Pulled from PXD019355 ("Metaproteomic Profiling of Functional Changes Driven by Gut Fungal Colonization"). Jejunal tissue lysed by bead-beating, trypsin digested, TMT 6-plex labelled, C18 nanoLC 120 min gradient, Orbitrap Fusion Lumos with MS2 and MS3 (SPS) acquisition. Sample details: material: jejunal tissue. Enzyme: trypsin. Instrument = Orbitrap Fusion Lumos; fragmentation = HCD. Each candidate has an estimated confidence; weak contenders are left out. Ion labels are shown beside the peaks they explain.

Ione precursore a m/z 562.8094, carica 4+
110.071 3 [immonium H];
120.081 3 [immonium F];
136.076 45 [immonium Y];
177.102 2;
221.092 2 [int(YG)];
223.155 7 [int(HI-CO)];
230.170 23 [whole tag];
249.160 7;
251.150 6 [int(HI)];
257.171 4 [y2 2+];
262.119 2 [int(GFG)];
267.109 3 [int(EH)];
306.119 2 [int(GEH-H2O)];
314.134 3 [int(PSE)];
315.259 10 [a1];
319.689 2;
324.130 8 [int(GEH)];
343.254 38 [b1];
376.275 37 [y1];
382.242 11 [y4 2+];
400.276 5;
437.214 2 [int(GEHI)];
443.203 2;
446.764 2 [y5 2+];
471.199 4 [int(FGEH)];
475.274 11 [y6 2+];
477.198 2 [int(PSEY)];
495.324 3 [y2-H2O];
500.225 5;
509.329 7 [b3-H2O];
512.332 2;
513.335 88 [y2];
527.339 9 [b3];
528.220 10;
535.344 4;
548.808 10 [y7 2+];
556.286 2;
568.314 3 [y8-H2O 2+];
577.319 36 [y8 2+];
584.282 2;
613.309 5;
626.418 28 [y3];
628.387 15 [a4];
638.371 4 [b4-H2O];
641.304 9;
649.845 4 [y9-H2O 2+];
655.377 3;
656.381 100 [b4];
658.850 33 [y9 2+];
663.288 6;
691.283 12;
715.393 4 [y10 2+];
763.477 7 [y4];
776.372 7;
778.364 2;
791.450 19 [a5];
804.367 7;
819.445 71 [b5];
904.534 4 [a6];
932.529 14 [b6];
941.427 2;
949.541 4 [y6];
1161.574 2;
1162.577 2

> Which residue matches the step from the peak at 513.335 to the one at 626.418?
The gap comes to 113.083. The residue that fits is leucine or isoleucine (L/I), residue mass 113.084.

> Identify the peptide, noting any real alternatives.
(tmt)-LPSEYIYGFGEHIHK(tmt) (confidence 0.99)

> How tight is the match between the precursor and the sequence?
Error in ppm: -0.4 (calculated m/z 562.8096).

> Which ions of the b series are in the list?
b1, b3, b4, b5 and b6.

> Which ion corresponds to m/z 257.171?
m/z 257.171 corresponds to y2 2+, i.e. the last 2 residues (HK), charge 2+.